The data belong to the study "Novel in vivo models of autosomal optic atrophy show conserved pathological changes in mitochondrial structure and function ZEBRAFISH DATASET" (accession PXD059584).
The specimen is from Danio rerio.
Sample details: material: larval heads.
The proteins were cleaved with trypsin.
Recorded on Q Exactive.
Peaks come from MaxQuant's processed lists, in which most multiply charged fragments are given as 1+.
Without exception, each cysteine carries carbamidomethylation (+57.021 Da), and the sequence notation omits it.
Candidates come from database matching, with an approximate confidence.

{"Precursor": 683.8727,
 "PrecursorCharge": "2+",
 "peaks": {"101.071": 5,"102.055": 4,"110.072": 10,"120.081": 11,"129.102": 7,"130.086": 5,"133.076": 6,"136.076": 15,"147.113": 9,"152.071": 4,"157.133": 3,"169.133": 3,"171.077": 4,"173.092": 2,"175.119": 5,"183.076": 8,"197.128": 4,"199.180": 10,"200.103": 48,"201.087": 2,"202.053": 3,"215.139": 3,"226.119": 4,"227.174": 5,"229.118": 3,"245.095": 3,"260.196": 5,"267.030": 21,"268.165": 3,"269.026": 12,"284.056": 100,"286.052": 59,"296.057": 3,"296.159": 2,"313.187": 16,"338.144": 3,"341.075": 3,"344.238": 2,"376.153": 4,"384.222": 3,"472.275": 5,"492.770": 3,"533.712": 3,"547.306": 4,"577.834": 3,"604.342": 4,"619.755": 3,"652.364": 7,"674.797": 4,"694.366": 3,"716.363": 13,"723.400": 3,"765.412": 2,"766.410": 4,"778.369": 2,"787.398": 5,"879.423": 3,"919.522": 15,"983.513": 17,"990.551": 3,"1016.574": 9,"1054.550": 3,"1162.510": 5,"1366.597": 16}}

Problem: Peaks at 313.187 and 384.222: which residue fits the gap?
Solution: A residue mass of 71.037, that of alanine (A), matches the observed gap of 71.035.

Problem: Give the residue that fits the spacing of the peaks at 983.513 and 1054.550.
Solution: Difference 71.037, in line with alanine (A) (residue mass 71.037).

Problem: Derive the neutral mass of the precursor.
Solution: 1365.731 Da, obtained as 2 × (m/z − 1.00728).

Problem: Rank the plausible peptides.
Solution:
  AQIAPVAPM(+15.99)PDLK, probability 99%

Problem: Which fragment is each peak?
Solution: 101.07: Imm-Q, 129.10: y1-H2O, 130.09: y1-NH3, 147.11: y1, 183.08: b2-NH3, 200.10: b2, 260.20: y2, 268.17: internal-APV, 296.16: b3-NH3, 313.19: b3, 384.22: b4, 472.28: y4, 652.36: y6-CH4SO, 716.36: y6, 723.40: y7-CH4SO, 787.40: y7, 919.52: y9-CH4SO, 983.51: y9, 1054.55: y10

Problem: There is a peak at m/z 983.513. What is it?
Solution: What appears at m/z 983.513 is y9, namely the last 9 residues (PVAPMPDLK), charge 1+.

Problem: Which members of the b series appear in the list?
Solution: b2, b3 and b4.

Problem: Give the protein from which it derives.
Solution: Microtubule-associated protein (maptb, A0AB32TN86), residues 644 to 656.

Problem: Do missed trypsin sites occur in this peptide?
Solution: No, none.